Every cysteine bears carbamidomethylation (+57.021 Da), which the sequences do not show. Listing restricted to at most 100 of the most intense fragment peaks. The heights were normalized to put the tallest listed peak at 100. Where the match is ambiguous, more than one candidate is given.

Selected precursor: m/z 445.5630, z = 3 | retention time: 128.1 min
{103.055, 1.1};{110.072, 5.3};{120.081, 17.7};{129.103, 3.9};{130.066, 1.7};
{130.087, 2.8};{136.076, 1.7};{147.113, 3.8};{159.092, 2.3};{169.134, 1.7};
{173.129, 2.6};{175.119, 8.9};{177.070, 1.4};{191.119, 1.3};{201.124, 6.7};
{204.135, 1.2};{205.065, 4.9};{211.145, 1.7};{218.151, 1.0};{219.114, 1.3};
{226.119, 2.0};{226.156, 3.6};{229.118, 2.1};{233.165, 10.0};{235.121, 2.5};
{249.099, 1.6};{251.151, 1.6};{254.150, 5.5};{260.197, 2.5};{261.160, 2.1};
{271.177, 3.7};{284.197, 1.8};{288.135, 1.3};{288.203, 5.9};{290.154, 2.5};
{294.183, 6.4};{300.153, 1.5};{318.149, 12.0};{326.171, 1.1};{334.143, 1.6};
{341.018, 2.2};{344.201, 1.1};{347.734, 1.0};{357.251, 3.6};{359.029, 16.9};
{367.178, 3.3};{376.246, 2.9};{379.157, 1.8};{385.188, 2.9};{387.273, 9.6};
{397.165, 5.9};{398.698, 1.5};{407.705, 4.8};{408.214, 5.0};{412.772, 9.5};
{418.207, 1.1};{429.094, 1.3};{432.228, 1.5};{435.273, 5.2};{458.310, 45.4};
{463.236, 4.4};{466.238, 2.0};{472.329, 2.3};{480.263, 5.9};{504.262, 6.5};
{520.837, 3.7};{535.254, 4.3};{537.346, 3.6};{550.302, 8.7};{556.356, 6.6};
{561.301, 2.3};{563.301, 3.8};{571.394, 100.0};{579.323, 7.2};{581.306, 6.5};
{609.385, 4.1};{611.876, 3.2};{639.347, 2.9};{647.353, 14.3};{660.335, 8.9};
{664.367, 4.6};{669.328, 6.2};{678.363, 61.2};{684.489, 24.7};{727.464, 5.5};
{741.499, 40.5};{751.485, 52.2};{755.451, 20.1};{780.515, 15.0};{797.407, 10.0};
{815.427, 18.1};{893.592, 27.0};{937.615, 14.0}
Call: FIMQHPTWFK
Estimated confidence: high, 99%
PTMs: none; Theoretical neutral mass: 1333.6641 Da; Precursor mass error: +2.3 ppm; Cleavages seen: 7 of 9; Protein: Endonuclease IV APN (BN1205_082440, B9QDU2); Measured neutral mass: 1333.667 Da
Peaks accounted for:
y5 678.36
y6 815.43
imm F 120.08
a2 233.17
y6-H2O 797.41
y4 581.31
y2 294.18
y3 480.26
internal-MQH 397.17
imm H 110.07
y6++ 408.21
y3-NH3 463.24
y1-H2O 129.10
y1 147.11
y4-H2O 563.30
internal-PTW-H2O 367.18
internal-PTW 385.19
y1-NH3 130.09
imm W 159.09
b2 261.16
Likely also present: M(ox)GLLAVLR [z=2] - y1 175.12, b2 205.07, y2 288.20, b3 318.15, y3 387.27, y4 458.31, y5 571.39, y7 741.50

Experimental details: Species in the dataset: Homo sapiens and Toxoplasma gondii RH. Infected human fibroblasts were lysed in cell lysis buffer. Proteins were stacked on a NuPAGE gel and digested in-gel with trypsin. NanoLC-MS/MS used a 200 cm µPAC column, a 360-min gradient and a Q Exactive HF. Recorded for this sample: strain: RH AP2XII-1 mAID / AP2XI-2 mAID; material: infected human foreskin fibroblast cells; genotype: AP2XII-1 and AP2XI-2 conditional double knockdown (auxin-inducible degron); treatment: indole-3-acetic acid (AP2 depletion); time: 48 h; medium: DMEM with 10% fetal bovine serum. The proteins were cleaved with trypsin. Acquisition instrument: Q Exactive HF.